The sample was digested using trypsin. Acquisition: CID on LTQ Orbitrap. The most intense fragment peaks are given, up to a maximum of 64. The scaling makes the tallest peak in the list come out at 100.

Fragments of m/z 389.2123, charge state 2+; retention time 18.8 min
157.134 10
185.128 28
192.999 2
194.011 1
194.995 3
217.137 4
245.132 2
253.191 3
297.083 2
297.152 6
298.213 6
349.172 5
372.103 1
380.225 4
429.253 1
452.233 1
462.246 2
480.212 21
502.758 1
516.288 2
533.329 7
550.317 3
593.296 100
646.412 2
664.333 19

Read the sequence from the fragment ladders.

A precursor at m/z 389.2123 with charge 2+ means a neutral mass of 776.410 Da.

y ladder, read from the C-terminal end, beginning with water plus a proton (19.018):
y(n) 349.172: +330.154 = a gap (residues unknown)
y(n) 480.212: +131.040 = M
y(n) 593.296: +113.084 = L/I
y(n) 664.333: +71.037 = A
Last y ion to whole peptide (MH+): 113.08 = L/I

b series, read from the N-terminus, beginning at a proton (1.007):
b2 185.128: +184.121 = possibly A + L/I (order not shown)
b3 298.213: +113.085 = L/I
b4 429.253: +131.040 = M
b5 516.288: +87.035 = S
MH+ - H2O - last b ion: 243.12 = possibly D + K, or G + W, or R + S (order not shown)

These singly charged ions give only part of the sequence: LALMS(243.12 Da). L = Leu or Ile.

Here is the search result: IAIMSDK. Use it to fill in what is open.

243.12 = DK (calculated 243.122)
Total: 776.410 Da calculated, 776.410 Da from the precursor.

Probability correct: 0.99
Fragment assignments: 157.13 (a2), 185.13 (b2), 217.14 (int. IM-28), 245.13 (int. IM), 297.15 (y5(2+)), 298.21 (b3), 349.17 (y3), 429.25 (b4), 480.21 (y4), 516.29 (b5), 593.30 (y5), 664.33 (y6)